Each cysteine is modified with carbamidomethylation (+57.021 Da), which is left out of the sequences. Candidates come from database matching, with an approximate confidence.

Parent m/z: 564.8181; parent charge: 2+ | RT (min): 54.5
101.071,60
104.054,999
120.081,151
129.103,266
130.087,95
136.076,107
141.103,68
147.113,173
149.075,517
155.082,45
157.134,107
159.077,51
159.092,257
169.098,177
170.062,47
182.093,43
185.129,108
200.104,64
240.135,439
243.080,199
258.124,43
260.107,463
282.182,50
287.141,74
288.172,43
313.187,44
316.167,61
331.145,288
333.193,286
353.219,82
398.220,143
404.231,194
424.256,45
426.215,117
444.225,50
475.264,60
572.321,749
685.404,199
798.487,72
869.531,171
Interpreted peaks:
147.113 y1 +K
333.193 y2 +W
404.231 y3 +A
475.264 y4 +A
572.321 y5 +P
685.404 y6 +L
798.487 y7 +I
869.531 y8 +A
260.107 b2 +MQ
331.145 b3 +A
444.225 b4 +I
129.103 y1-H2O
130.087 y1-NH3
316.167 y2-NH3
243.080 b2-NH3
426.215 b4-H2O
141.103 internal PA-CO
157.134 internal AI-CO
169.098 internal PA
185.129 internal AI
200.104 internal QA
240.135 internal PAA
258.124 internal AW
282.182 internal LPA
313.187 internal QAI
353.219 internal LPAA
101.071 imm. Q
104.054 imm. M
159.092 imm. W
Proposed peptides:
* MQAILPAAWK (0.99)
Modified residues: none; Theoretical neutral mass: 1127.6161 Da; Precursor error: +4.9 ppm; Order not shown by the fragments: M1-Q2

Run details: Conditions of this sample: material: cell pellet. Cleavage enzyme: trypsin. Acquired on Q Exactive.